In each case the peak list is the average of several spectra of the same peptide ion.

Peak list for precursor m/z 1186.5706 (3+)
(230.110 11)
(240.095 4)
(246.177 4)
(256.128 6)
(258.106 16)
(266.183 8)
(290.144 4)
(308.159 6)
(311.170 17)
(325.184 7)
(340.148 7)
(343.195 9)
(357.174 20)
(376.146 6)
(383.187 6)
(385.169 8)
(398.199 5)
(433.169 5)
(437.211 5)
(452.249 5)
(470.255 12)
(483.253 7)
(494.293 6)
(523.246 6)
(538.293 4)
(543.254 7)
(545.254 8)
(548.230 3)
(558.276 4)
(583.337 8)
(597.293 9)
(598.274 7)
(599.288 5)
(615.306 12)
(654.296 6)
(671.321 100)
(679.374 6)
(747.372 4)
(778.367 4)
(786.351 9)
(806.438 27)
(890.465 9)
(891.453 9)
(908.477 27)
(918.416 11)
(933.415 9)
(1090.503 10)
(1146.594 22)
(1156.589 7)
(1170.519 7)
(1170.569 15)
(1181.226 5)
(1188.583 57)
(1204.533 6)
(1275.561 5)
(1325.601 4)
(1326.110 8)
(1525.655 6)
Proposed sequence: QTIGTGGPPVPLTPDYGAPNVSYADGVFDPHFDR
P(correct): 0.90
Molecular formula: C161H233N41O51
Calculated mass: 3556.6899 Da
Explained intensity: 54%
Ion assignments: 671.321 y5 | 908.477 b10 | 311.170 internal PNV | 615.306 b7 | 230.110 b2 | 918.416 y16++ | 891.453 b10-NH3 | 933.415 y7 | 597.293 b7-H2O | 786.351 y6 | 343.195 b3 | 890.465 b10-H2O | 385.169 y6-NH3++ | 1326.110 y24++ iso1 | 545.254 y9++ | 483.253 b5-H2O | 325.184 b3-H2O | 598.274 b7-NH3 | 1204.533 y10 | 376.146 internal PDY | 654.296 y5-NH3 | 1525.655 y13 | 383.187 b4-NH3 | 437.211 y3 | 398.199 internal PNVS | 433.169 internal PDYG | 1275.561 y11 | 599.288 b7-NH3 iso1 | 1325.601 y24++ | 290.144 y2

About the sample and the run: The sample was prepared from Zea mays. For these spectra the fragmentation method was CID.